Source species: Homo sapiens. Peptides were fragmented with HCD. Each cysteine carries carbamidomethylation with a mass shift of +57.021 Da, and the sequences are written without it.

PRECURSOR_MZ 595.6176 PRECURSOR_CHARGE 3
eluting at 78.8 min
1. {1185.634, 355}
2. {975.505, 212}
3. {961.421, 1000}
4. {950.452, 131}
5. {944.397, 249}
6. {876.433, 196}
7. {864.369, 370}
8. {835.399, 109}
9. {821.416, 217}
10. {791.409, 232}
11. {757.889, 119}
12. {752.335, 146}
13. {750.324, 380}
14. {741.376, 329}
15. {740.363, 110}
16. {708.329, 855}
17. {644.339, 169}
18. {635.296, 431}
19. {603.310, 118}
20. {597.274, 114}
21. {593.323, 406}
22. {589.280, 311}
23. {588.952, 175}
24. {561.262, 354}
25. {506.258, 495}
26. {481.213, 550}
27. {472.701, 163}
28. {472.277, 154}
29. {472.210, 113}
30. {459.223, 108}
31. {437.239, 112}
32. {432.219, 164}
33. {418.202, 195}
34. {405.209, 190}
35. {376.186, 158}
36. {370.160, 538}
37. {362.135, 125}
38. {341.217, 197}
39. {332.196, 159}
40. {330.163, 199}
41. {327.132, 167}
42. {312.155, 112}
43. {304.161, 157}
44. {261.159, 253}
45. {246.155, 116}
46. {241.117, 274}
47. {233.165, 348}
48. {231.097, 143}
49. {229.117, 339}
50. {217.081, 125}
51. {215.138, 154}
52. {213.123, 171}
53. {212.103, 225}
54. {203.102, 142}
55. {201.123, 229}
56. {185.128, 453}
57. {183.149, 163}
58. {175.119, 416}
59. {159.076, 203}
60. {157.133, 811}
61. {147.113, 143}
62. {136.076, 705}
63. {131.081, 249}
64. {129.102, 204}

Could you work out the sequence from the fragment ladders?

The neutral mass is 1783.831 Da for the 3+ precursor at m/z 595.6176.

y fragments, read from the C-terminus, starting with one water and one proton (19.018):
y1 175.119: +156.101 = R
y2 304.161: +129.042 = E
y3 405.209: +101.048 = T
y4 506.258: +101.049 = T
y5 635.296: +129.038 = E
y6 750.324: +115.028 = D
y7 864.369: +114.045 = N
y8 961.421: +97.052 = P
MH+ exceeds the last y ion by 823.42, corresponding to a stretch that the mass alone does not identify

With a proton (1.007) as the starting point, the b ladder from the N-terminus reads:
b2 185.128: +184.121 = a gap consistent with A + L/I
b3 332.196: +147.068 = F

Across the two ladders, b 332.196 to the complement of y 961.421: 492.23 = a stretch that the mass alone does not identify

That gives [184.121 Da]F[492.23 Da]PNDETTER; these steps do not settle the rest.

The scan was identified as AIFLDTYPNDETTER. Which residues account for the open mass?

184.121 = AI (calculated 184.121)
492.23 = LDTY (calculated 492.222)
Peptide mass: 1783.826 Da (calculated).

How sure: 0.99
Fragment ions: 136.076 = immonium Y; 157.133 = a2; 175.119 = y1; 185.128 = b2; 304.161 = y2; 312.155 = internal LDT-H2O; 327.132 = internal PND; 330.163 = internal LDT; 332.196 = b3; 376.186 = internal FLD; 405.209 = y3; 472.210 = y8-H2O++; 472.701 = y8-NH3++; 481.213 = y8++; 506.258 = y4; 635.296 = y5; 750.324 = y6; 864.369 = y7; 944.397 = y8-NH3; 961.421 = y8